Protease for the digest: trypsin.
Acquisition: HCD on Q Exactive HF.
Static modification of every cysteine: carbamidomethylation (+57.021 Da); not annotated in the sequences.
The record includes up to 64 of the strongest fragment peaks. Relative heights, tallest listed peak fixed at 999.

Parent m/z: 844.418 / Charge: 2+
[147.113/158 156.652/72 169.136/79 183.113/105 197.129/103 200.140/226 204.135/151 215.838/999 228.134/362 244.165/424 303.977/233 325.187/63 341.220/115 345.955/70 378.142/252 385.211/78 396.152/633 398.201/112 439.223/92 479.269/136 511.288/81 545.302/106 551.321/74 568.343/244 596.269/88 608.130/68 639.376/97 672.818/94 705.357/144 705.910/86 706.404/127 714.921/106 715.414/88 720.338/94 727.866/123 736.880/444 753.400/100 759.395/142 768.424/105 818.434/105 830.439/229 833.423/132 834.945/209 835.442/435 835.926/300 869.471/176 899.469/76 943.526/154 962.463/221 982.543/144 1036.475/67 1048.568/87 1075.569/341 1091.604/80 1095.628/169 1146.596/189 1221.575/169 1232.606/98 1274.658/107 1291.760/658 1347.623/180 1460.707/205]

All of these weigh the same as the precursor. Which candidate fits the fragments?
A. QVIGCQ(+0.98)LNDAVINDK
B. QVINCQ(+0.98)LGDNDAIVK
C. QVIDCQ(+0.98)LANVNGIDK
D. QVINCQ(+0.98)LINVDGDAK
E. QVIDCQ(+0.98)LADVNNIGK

QVIDCQ(+0.98)LADVNNIGK, candidate E.

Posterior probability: 0.99
Assignments: [(147.113, "y1+"), (200.140, "a2+"), (204.135, "y2+"), (228.134, "b2+"), (341.220, "b3+"), (439.223, "b4-NH3+"), (545.302, "y5+"), (759.395, "y7+"), (830.439, "y8+"), (943.526, "y9+"), (1232.606, "y11+"), (1347.623, "y12+"), (1460.707, "y13+")]